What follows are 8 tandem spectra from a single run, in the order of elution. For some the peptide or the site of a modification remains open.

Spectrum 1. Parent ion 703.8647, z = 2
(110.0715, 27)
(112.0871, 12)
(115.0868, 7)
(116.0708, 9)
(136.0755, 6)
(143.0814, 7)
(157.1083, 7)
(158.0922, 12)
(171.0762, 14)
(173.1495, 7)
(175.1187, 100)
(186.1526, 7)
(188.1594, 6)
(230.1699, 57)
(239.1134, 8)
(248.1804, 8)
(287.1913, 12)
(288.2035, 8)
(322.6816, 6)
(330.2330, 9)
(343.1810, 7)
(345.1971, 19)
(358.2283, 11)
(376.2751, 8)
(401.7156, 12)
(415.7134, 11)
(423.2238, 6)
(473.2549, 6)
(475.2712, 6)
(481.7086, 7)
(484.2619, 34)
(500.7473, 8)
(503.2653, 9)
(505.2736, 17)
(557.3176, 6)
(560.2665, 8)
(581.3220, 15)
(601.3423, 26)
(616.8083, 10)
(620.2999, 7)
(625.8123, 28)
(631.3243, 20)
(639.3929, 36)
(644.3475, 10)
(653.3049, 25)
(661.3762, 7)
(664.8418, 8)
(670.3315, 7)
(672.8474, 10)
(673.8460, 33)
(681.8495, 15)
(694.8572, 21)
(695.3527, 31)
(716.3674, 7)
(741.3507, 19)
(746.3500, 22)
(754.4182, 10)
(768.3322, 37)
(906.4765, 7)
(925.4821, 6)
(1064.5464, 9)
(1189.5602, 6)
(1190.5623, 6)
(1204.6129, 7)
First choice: [TMT6plex]-GAGTDDHTLIR + a sodium ion in place of a proton (+21.982 Da) (site open)
Assignment confidence: good
Other candidates: none close
Peak labels:
(110.0715, 27) <H immonium>
(112.0871, 12) <R-NH3 immonium>
(115.0868, 7) <?>
(116.0708, 9) <?>
(136.0755, 6) <?>
(143.0814, 7) <?>
(157.1083, 7) <y1-H2O>
(158.0922, 12) <y1-NH3>
(171.0762, 14) <?>
(173.1495, 7) <?>
(175.1187, 100) <y1>
(186.1526, 7) <?>
(188.1594, 6) <?>
(230.1699, 57) <cleaved tag>
(239.1134, 8) <?>
(248.1804, 8) <?>
(287.1913, 12) <b1>
(288.2035, 8) <y2>
(322.6816, 6) <?>
(330.2330, 9) <a2>
(343.1810, 7) <?>
(345.1971, 19) <?>
(358.2283, 11) <b2>
(376.2751, 8) <?>
(401.7156, 12) <?>
(415.7134, 11) <?>
(423.2238, 6) <?>
(473.2549, 6) <?>
(475.2712, 6) <?>
(481.7086, 7) <?>
(484.2619, 34) <?>
(500.7473, 8) <?>
(503.2653, 9) <?>
(505.2736, 17) <?>
(557.3176, 6) <?>
(560.2665, 8) <b9++>
(581.3220, 15) <?>
(601.3423, 26) <?>
(616.8083, 10) <b10++>
(620.2999, 7) <?>
(625.8123, 28) <?>
(631.3243, 20) <?>
(639.3929, 36) <y5>
(644.3475, 10) <?>
(653.3049, 25) <b5>
(661.3762, 7) <?>
(664.8418, 8) <?>
(670.3315, 7) <?>
(672.8474, 10) <?>
(673.8460, 33) <?>
(681.8495, 15) <?>
(694.8572, 21) <precursor-H2O++>
(695.3527, 31) <precursor-NH3++>
(716.3674, 7) <?>
(741.3507, 19) <?>
(746.3500, 22) <?>
(754.4182, 10) <y6>
(768.3322, 37) <b6>
(906.4765, 7) <?>
(925.4821, 6) <?>
(1064.5464, 9) <?>
(1189.5602, 6) <?>
(1190.5623, 6) <?>
(1204.6129, 7) <?>

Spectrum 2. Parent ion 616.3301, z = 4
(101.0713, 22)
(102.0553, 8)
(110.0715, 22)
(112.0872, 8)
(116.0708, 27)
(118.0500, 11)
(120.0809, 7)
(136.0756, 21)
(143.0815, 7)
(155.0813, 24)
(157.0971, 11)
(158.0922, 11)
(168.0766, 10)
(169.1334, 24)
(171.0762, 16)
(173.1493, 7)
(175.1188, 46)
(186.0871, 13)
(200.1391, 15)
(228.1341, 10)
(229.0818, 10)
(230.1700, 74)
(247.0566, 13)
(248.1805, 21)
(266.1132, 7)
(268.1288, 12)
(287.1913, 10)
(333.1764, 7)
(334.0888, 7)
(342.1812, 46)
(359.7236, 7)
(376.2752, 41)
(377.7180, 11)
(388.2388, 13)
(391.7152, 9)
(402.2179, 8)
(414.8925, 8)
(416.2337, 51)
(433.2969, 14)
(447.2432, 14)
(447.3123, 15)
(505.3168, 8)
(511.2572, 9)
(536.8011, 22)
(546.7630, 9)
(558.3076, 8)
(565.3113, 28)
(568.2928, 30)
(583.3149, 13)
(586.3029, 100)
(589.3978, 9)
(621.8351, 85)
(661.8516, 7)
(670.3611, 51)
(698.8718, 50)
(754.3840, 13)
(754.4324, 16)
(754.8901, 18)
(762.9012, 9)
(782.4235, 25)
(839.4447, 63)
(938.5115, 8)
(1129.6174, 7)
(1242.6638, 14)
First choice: [TMT6plex]-GEP[Oxidation]GPVGVQGPP[Oxidation]GPAGEEGK[TMT6plex]R
Assignment confidence: fair
Other candidates: none close
Peak labels:
(101.0713, 22) <Q immonium>
(102.0553, 8) <E immonium>
(110.0715, 22) <?>
(112.0872, 8) <R-NH3 immonium>
(116.0708, 27) <?>
(118.0500, 11) <?>
(120.0809, 7) <?>
(136.0756, 21) <?>
(143.0815, 7) <int. P[Oxidation]G-CO>
(155.0813, 24) <int. GP>
(157.0971, 11) <int. VG>
(158.0922, 11) <y1-NH3>
(168.0766, 10) <?>
(169.1334, 24) <?>
(171.0762, 16) <int. P[Oxidation]G>
(173.1493, 7) <?>
(175.1188, 46) <y1>
(186.0871, 13) <int. QG>
(200.1391, 15) <int. VQ-CO>
(228.1341, 10) <int. VQ>
(229.0818, 10) <?>
(230.1700, 74) <cleaved tag>
(247.0566, 13) <?>
(248.1805, 21) <?>
(266.1132, 7) <?>
(268.1288, 12) <int. P[Oxidation]GP>
(287.1913, 10) <b1>
(333.1764, 7) <?>
(334.0888, 7) <?>
(342.1812, 46) <?>
(359.7236, 7) <y4++>
(376.2752, 41) <?>
(377.7180, 11) <?>
(388.2388, 13) <a2>
(391.7152, 9) <?>
(402.2179, 8) <?>
(414.8925, 8) <y10+++>
(416.2337, 51) <b2>
(433.2969, 14) <?>
(447.2432, 14) <y11+++>
(447.3123, 15) <?>
(505.3168, 8) <?>
(511.2572, 9) <?>
(536.8011, 22) <y8++>
(546.7630, 9) <?>
(558.3076, 8) <a4>
(565.3113, 28) <y9++>
(568.2928, 30) <b4-H2O>
(583.3149, 13) <?>
(586.3029, 100) <b4>
(589.3978, 9) <y3>
(621.8351, 85) <y10++>
(661.8516, 7) <y11-NH3++>
(670.3611, 51) <y11++>
(698.8718, 50) <y12++>
(754.3840, 13) <y13-NH3++>
(754.4324, 16) <a6>
(754.8901, 18) <y13-NH3++ isotope>
(762.9012, 9) <y13++>
(782.4235, 25) <b6>
(839.4447, 63) <b7>
(938.5115, 8) <b8>
(1129.6174, 7) <y9>
(1242.6638, 14) <y10>

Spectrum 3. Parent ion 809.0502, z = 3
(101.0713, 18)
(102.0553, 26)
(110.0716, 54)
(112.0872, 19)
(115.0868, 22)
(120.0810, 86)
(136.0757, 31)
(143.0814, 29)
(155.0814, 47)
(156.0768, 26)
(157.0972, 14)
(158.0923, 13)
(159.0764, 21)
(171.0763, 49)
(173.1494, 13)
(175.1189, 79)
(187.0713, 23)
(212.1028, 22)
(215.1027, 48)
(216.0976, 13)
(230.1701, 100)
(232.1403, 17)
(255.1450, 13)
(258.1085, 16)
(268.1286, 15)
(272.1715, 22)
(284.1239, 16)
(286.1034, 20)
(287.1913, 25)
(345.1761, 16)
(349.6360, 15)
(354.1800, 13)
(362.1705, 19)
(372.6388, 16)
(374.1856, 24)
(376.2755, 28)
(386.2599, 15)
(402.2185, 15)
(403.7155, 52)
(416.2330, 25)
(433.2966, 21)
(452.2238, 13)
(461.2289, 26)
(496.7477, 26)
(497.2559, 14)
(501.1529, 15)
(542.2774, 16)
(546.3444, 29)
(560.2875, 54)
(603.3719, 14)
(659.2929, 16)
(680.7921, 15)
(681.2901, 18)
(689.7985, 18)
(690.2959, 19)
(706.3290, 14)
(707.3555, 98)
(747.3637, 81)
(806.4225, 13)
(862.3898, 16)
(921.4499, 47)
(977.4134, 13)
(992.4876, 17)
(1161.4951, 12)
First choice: [TMT6plex]-GDGTFVDAAASAGVDDP[Oxidation]HQHGR
Assignment confidence: tentative
Other candidates: [TMT6plex]-GDGTFVDAAASAGVDDPH[Oxidation]QHGR [speculative]
The doubt is over which residue is modified.
Peak labels, assuming the first:
(101.0713, 18) <Q immonium>
(102.0553, 26) <?>
(110.0716, 54) <H immonium>
(112.0872, 19) <R-NH3 immonium>
(115.0868, 22) <?>
(120.0810, 86) <F immonium>
(136.0757, 31) <?>
(143.0814, 29) <?>
(155.0814, 47) <?>
(156.0768, 26) <?>
(157.0972, 14) <?>
(158.0923, 13) <y1-NH3>
(159.0764, 21) <?>
(171.0763, 49) <?>
(173.1494, 13) <?>
(175.1189, 79) <y1>
(187.0713, 23) <?>
(212.1028, 22) <?>
(215.1027, 48) <?>
(216.0976, 13) <int. SAG>
(230.1701, 100) <cleaved tag>
(232.1403, 17) <y2>
(255.1450, 13) <?>
(258.1085, 16) <int. DAA>
(268.1286, 15) <?>
(272.1715, 22) <?>
(284.1239, 16) <?>
(286.1034, 20) <?>
(287.1913, 25) <b1>
(345.1761, 16) <?>
(349.6360, 15) <?>
(354.1800, 13) <?>
(362.1705, 19) <int. FVD>
(372.6388, 16) <?>
(374.1856, 24) <y6++>
(376.2755, 28) <?>
(386.2599, 15) <?>
(402.2185, 15) <b2>
(403.7155, 52) <?>
(416.2330, 25) <?>
(433.2966, 21) <?>
(452.2238, 13) <?>
(461.2289, 26) <?>
(496.7477, 26) <?>
(497.2559, 14) <y4>
(501.1529, 15) <?>
(542.2774, 16) <b4-H2O>
(546.3444, 29) <?>
(560.2875, 54) <b4>
(603.3719, 14) <?>
(659.2929, 16) <?>
(680.7921, 15) <?>
(681.2901, 18) <?>
(689.7985, 18) <?>
(690.2959, 19) <?>
(706.3290, 14) <?>
(707.3555, 98) <b5>
(747.3637, 81) <y6>
(806.4225, 13) <b6>
(862.3898, 16) <y7>
(921.4499, 47) <b7>
(977.4134, 13) <y8>
(992.4876, 17) <b8>
(1161.4951, 12) <?>

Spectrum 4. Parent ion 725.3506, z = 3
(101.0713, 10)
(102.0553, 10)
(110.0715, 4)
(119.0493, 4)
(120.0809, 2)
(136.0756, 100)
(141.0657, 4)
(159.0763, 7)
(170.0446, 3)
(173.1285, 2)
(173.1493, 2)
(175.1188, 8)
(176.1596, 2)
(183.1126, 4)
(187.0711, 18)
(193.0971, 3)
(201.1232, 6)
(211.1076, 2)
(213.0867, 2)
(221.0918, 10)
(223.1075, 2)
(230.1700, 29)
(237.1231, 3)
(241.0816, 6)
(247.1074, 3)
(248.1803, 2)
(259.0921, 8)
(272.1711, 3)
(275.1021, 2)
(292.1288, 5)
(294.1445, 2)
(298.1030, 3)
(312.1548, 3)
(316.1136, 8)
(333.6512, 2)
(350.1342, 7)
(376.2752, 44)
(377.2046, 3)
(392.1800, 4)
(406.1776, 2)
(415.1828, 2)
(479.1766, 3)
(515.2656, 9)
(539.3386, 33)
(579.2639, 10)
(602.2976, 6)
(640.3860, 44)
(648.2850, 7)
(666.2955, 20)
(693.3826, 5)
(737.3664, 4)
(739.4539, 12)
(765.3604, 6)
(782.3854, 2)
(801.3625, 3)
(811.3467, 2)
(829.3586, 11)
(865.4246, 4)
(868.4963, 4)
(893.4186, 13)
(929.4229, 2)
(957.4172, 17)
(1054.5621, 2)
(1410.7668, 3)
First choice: [TMT6plex]-M[Oxidation]SDSYQYGEEVTYK[TMT6plex]
Assignment confidence: firm
Other candidates: none close
Mods: a TMT 6/10/11-plex tag on the N-terminus, oxidation on M1 and a TMT 6/10/11-plex tag on K14
Chemical formula: C90[13C]8H146N18[15N]2O33S
Peak labels:
(101.0713, 10) <Q immonium>
(102.0553, 10) <E immonium>
(110.0715, 4) <?>
(119.0493, 4) <?>
(120.0809, 2) <?>
(136.0756, 100) <Y immonium>
(141.0657, 4) <?>
(159.0763, 7) <int. GE-CO>
(170.0446, 3) <?>
(173.1285, 2) <int. VT-CO>
(173.1493, 2) <?>
(175.1188, 8) <?>
(176.1596, 2) <?>
(183.1126, 4) <int. VT-H2O>
(187.0711, 18) <int. GE>
(193.0971, 3) <int. YG-CO>
(201.1232, 6) <int. VT>
(211.1076, 2) <?>
(213.0867, 2) <?>
(221.0918, 10) <int. YG>
(223.1075, 2) <?>
(230.1700, 29) <cleaved tag>
(237.1231, 3) <?>
(241.0816, 6) <int. EE-H2O>
(247.1074, 3) <?>
(248.1803, 2) <?>
(259.0921, 8) <int. EE>
(272.1711, 3) <?>
(275.1021, 2) <?>
(292.1288, 5) <int. YQ>
(294.1445, 2) <?>
(298.1030, 3) <int. GEE-H2O>
(312.1548, 3) <?>
(316.1136, 8) <int. GEE>
(333.6512, 2) <?>
(350.1342, 7) <int. YGE>
(376.2752, 44) <y1>
(377.2046, 3) <b1>
(392.1800, 4) <?>
(406.1776, 2) <?>
(415.1828, 2) <int. GEEV>
(479.1766, 3) <int. YGEE>
(515.2656, 9) <b3-CH4SO>
(539.3386, 33) <y2>
(579.2639, 10) <b3>
(602.2976, 6) <b4-CH4SO>
(640.3860, 44) <y3>
(648.2850, 7) <b4-H2O>
(666.2955, 20) <b4>
(693.3826, 5) <?>
(737.3664, 4) <?>
(739.4539, 12) <y4>
(765.3604, 6) <b5-CH4SO>
(782.3854, 2) <?>
(801.3625, 3) <a5>
(811.3467, 2) <b5-H2O>
(829.3586, 11) <b5>
(865.4246, 4) <?>
(868.4963, 4) <y5>
(893.4186, 13) <b6-CH4SO>
(929.4229, 2) <a6>
(957.4172, 17) <b6>
(1054.5621, 2) <y7>
(1410.7668, 3) <?>

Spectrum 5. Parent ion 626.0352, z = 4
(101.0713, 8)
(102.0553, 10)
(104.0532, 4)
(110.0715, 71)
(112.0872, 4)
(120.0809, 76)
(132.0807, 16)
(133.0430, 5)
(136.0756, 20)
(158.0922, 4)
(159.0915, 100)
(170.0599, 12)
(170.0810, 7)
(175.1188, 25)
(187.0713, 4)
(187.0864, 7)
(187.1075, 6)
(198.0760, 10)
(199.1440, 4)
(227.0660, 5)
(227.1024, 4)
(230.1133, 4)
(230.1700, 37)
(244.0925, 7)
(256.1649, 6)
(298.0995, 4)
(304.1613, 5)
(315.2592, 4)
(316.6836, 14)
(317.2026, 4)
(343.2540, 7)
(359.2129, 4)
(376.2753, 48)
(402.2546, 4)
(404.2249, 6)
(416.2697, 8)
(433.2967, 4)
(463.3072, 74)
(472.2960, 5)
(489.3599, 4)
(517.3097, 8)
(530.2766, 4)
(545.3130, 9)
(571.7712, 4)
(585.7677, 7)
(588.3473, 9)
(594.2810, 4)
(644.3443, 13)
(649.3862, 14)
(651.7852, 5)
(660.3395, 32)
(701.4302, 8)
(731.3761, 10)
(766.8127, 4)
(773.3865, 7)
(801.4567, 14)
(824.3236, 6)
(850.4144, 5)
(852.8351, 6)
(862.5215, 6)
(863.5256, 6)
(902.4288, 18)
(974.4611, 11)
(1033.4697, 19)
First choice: [TMT6plex]-IEGDEEMHC[Carbamidomethyl]SDDGFWSK[TMT6plex] at M+1
Assignment confidence: firm
Other candidates: none close
Mods: a TMT 6/10/11-plex tag on the N-terminus, carbamidomethylation on C9 and a TMT 6/10/11-plex tag on K17
Chemical formula: C101[13C]8H160N24[15N]2O37S2
Peak labels:
(101.0713, 8) <?>
(102.0553, 10) <E immonium>
(104.0532, 4) <M immonium>
(110.0715, 71) <H immonium>
(112.0872, 4) <?>
(120.0809, 76) <F immonium>
(132.0807, 16) <?>
(133.0430, 5) <C(cam) immonium>
(136.0756, 20) <?>
(158.0922, 4) <?>
(159.0915, 100) <W immonium>
(170.0599, 12) <?>
(170.0810, 7) <?>
(175.1188, 25) <?>
(187.0713, 4) <int. EG>
(187.0864, 7) <?>
(187.1075, 6) <?>
(198.0760, 10) <?>
(199.1440, 4) <?>
(227.0660, 5) <?>
(227.1024, 4) <?>
(230.1133, 4) <?>
(230.1700, 37) <cleaved tag>
(244.0925, 7) <?>
(256.1649, 6) <?>
(298.0995, 4) <?>
(304.1613, 5) <?>
(315.2592, 4) <a1>
(316.6836, 14) <y3-NH3++>
(317.2026, 4) <?>
(343.2540, 7) <b1>
(359.2129, 4) <?>
(376.2753, 48) <y1>
(402.2546, 4) <?>
(404.2249, 6) <?>
(416.2697, 8) <?>
(433.2967, 4) <?>
(463.3072, 74) <y2>
(472.2960, 5) <b2>
(489.3599, 4) <?>
(517.3097, 8) <?>
(530.2766, 4) <?>
(545.3130, 9) <?>
(571.7712, 4) <?>
(585.7677, 7) <b8++>
(588.3473, 9) <?>
(594.2810, 4) <?>
(644.3443, 13) <b4>
(649.3862, 14) <y3>
(651.7852, 5) <?>
(660.3395, 32) <?>
(701.4302, 8) <?>
(731.3761, 10) <?>
(766.8127, 4) <b11++>
(773.3865, 7) <b5>
(801.4567, 14) <?>
(824.3236, 6) <b12++>
(850.4144, 5) <?>
(852.8351, 6) <b13++>
(862.5215, 6) <?>
(863.5256, 6) <?>
(902.4288, 18) <b6>
(974.4611, 11) <?>
(1033.4697, 19) <b7>

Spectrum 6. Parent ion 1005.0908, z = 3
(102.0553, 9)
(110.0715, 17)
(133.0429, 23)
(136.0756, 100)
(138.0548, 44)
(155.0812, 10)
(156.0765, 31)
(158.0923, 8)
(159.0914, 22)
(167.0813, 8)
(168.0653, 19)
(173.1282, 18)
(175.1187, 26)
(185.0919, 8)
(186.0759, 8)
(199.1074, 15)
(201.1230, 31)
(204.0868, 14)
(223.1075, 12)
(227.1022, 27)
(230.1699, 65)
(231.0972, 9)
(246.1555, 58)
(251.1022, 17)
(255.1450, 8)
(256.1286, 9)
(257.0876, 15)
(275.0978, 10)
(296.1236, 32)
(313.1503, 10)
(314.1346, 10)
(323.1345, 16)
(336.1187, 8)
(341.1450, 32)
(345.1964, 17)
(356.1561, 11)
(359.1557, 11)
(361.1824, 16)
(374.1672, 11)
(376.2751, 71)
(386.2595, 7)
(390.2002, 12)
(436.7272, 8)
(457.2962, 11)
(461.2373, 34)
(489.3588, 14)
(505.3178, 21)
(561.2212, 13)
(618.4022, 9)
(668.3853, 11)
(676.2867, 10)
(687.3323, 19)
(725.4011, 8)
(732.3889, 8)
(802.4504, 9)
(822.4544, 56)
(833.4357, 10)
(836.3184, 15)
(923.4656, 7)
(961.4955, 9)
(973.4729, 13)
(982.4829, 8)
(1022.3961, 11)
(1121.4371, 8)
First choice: [TMT6plex]-LNM[Oxidation]QTGATEDDYYDGAWC[Carbamidomethyl]AEDDAR at M+1
Assignment confidence: good
Other candidates: none close
Mods: a TMT 6/10/11-plex tag on the N-terminus, oxidation on M3 and carbamidomethylation on C18
Chemical formula: C122[13C]4H183N32[15N]O49S2
Peak labels:
(102.0553, 9) <E immonium>
(110.0715, 17) <?>
(133.0429, 23) <C(cam) immonium>
(136.0756, 100) <Y immonium>
(138.0548, 44) <?>
(155.0812, 10) <?>
(156.0765, 31) <?>
(158.0923, 8) <y1-NH3>
(159.0914, 22) <W immonium>
(167.0813, 8) <?>
(168.0653, 19) <?>
(173.1282, 18) <?>
(175.1187, 26) <y1>
(185.0919, 8) <?>
(186.0759, 8) <?>
(199.1074, 15) <?>
(201.1230, 31) <?>
(204.0868, 14) <?>
(223.1075, 12) <?>
(227.1022, 27) <?>
(230.1699, 65) <cleaved tag>
(231.0972, 9) <?>
(246.1555, 58) <y2>
(251.1022, 17) <?>
(255.1450, 8) <?>
(256.1286, 9) <?>
(257.0876, 15) <?>
(275.0978, 10) <?>
(296.1236, 32) <?>
(313.1503, 10) <?>
(314.1346, 10) <?>
(323.1345, 16) <?>
(336.1187, 8) <int. YDG>
(341.1450, 32) <?>
(345.1964, 17) <?>
(356.1561, 11) <?>
(359.1557, 11) <int. GATE>
(361.1824, 16) <y3>
(374.1672, 11) <?>
(376.2751, 71) <?>
(386.2595, 7) <?>
(390.2002, 12) <?>
(436.7272, 8) <?>
(457.2962, 11) <b2>
(461.2373, 34) <?>
(489.3588, 14) <?>
(505.3178, 21) <?>
(561.2212, 13) <?>
(618.4022, 9) <?>
(668.3853, 11) <?>
(676.2867, 10) <y6>
(687.3323, 19) <?>
(725.4011, 8) <?>
(732.3889, 8) <b4>
(802.4504, 9) <?>
(822.4544, 56) <?>
(833.4357, 10) <b5>
(836.3184, 15) <y7>
(923.4656, 7) <?>
(961.4955, 9) <b7>
(973.4729, 13) <?>
(982.4829, 8) <?>
(1022.3961, 11) <y8>
(1121.4371, 8) <?>

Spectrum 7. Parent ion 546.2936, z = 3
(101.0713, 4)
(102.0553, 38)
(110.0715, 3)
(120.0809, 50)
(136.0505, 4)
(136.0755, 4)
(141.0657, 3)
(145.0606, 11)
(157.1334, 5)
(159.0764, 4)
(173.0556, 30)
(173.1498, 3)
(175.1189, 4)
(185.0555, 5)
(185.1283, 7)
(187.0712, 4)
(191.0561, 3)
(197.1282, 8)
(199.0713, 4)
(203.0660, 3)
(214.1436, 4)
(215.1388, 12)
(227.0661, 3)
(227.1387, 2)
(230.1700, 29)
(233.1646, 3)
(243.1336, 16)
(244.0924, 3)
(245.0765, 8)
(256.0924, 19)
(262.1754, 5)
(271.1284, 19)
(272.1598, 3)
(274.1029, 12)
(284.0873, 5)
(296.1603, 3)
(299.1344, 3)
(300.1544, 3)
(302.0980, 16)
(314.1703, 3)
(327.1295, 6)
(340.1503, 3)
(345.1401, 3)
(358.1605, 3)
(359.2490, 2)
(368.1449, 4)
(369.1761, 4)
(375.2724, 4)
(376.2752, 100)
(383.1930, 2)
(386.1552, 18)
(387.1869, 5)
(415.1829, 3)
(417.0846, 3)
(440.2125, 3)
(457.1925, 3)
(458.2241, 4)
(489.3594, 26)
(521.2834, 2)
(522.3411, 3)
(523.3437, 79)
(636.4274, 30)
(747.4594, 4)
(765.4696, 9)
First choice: GDELADSALEIFK[TMT6plex]
Assignment confidence: firm
Other candidates: none close
Mods: a TMT 6/10/11-plex tag on K13
Chemical formula: C70[13C]4H118N15[15N]O25
Peak labels:
(101.0713, 4) <?>
(102.0553, 38) <E immonium>
(110.0715, 3) <?>
(120.0809, 50) <F immonium>
(136.0505, 4) <?>
(136.0755, 4) <?>
(141.0657, 3) <int. SA-H2O>
(145.0606, 11) <a2>
(157.1334, 5) <int. LA-CO>
(159.0764, 4) <int. SA>
(173.0556, 30) <b2>
(173.1498, 3) <?>
(175.1189, 4) <?>
(185.0555, 5) <int. DS-H2O>
(185.1283, 7) <int. LA>
(187.0712, 4) <int. AD>
(191.0561, 3) <?>
(197.1282, 8) <?>
(199.0713, 4) <?>
(203.0660, 3) <int. DS>
(214.1436, 4) <?>
(215.1388, 12) <int. EL-CO>
(227.0661, 3) <int. DE-H2O>
(227.1387, 2) <?>
(230.1700, 29) <cleaved tag>
(233.1646, 3) <?>
(243.1336, 16) <int. EL>
(244.0924, 3) <?>
(245.0765, 8) <int. DE>
(256.0924, 19) <?>
(262.1754, 5) <y2++>
(271.1284, 19) <?>
(272.1598, 3) <int. SAL>
(274.1029, 12) <a3>
(284.0873, 5) <b3-H2O>
(296.1603, 3) <int. ELA-H2O>
(299.1344, 3) <?>
(300.1544, 3) <int. LAD>
(302.0980, 16) <b3>
(314.1703, 3) <int. ELA>
(327.1295, 6) <?>
(340.1503, 3) <int. DEL-H2O>
(345.1401, 3) <int. ADSA>
(358.1605, 3) <int. DEL>
(359.2490, 2) <y1-NH3>
(368.1449, 4) <?>
(369.1761, 4) <?>
(375.2724, 4) <?>
(376.2752, 100) <y1>
(383.1930, 2) <?>
(386.1552, 18) <?>
(387.1869, 5) <a4>
(415.1829, 3) <b4>
(417.0846, 3) <?>
(440.2125, 3) <?>
(457.1925, 3) <?>
(458.2241, 4) <?>
(489.3594, 26) <?>
(521.2834, 2) <?>
(522.3411, 3) <?>
(523.3437, 79) <y2>
(636.4274, 30) <y3>
(747.4594, 4) <y4-H2O>
(765.4696, 9) <y4>

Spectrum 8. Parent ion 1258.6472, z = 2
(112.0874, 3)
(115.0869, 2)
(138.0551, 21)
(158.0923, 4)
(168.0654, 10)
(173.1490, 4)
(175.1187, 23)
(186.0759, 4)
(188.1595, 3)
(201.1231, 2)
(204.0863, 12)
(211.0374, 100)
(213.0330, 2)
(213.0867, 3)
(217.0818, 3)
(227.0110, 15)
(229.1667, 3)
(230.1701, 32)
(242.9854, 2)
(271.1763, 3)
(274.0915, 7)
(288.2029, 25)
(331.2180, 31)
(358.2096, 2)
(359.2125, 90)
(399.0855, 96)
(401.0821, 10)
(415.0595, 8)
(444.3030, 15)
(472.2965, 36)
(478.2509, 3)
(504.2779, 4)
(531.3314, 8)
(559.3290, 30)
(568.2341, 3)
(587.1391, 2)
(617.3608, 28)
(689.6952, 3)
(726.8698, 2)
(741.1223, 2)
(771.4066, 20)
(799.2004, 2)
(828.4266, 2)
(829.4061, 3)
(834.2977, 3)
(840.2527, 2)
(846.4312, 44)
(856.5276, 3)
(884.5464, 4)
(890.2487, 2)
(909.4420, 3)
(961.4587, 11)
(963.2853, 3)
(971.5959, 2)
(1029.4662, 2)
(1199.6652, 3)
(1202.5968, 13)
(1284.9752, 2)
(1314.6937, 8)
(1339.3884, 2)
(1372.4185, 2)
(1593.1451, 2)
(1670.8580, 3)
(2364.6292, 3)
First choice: [TMT6plex]-EISPDTTLLDLQN[Deamidated]NDISELR
Assignment confidence: firm
Other candidates: none close
Mods: a TMT 6/10/11-plex tag on the N-terminus and deamidation on N13
Chemical formula: C104[13C]4H179N26[15N]O41
Peak labels:
(112.0874, 3) <R-NH3 immonium>
(115.0869, 2) <?>
(138.0551, 21) <?>
(158.0923, 4) <y1-NH3>
(168.0654, 10) <?>
(173.1490, 4) <?>
(175.1187, 23) <y1>
(186.0759, 4) <?>
(188.1595, 3) <?>
(201.1231, 2) <int. IS>
(204.0863, 12) <?>
(211.0374, 100) <?>
(213.0330, 2) <?>
(213.0867, 3) <int. PD>
(217.0818, 3) <int. DT>
(227.0110, 15) <?>
(229.1667, 3) <?>
(230.1701, 32) <cleaved tag>
(242.9854, 2) <?>
(271.1763, 3) <y2-NH3>
(274.0915, 7) <?>
(288.2029, 25) <y2>
(331.2180, 31) <a1>
(358.2096, 2) <?>
(359.2125, 90) <b1>
(399.0855, 96) <?>
(401.0821, 10) <?>
(415.0595, 8) <?>
(444.3030, 15) <a2>
(472.2965, 36) <b2>
(478.2509, 3) <?>
(504.2779, 4) <y4>
(531.3314, 8) <a3>
(559.3290, 30) <b3>
(568.2341, 3) <?>
(587.1391, 2) <?>
(617.3608, 28) <y5>
(689.6952, 3) <?>
(726.8698, 2) <?>
(741.1223, 2) <?>
(771.4066, 20) <b5>
(799.2004, 2) <?>
(828.4266, 2) <y7-H2O>
(829.4061, 3) <y7-NH3>
(834.2977, 3) <?>
(840.2527, 2) <?>
(846.4312, 44) <y7>
(856.5276, 3) <?>
(884.5464, 4) <?>
(890.2487, 2) <?>
(909.4420, 3) <?>
(961.4587, 11) <y8>
(963.2853, 3) <?>
(971.5959, 2) <?>
(1029.4662, 2) <?>
(1199.6652, 3) <b9>
(1202.5968, 13) <y10>
(1284.9752, 2) <?>
(1314.6937, 8) <b10>
(1339.3884, 2) <?>
(1372.4185, 2) <?>
(1593.1451, 2) <?>
(1670.8580, 3) <b13>
(2364.6292, 3) <?>

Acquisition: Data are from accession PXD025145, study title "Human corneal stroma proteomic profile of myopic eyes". Organism: Homo sapiens. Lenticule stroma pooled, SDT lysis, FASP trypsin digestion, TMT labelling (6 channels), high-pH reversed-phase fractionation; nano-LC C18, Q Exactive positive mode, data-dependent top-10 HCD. The sample: run type: fraction series; material: corneal stroma tissue (surgical lenticule); clinical group: myopia; tmt channels: low myopia (3 pools) and high myopia (3 pools); fraction: fraction 2. The peptides come from proteins digested with trypsin. Precursors were fragmented using HCD; instrument: Q Exactive.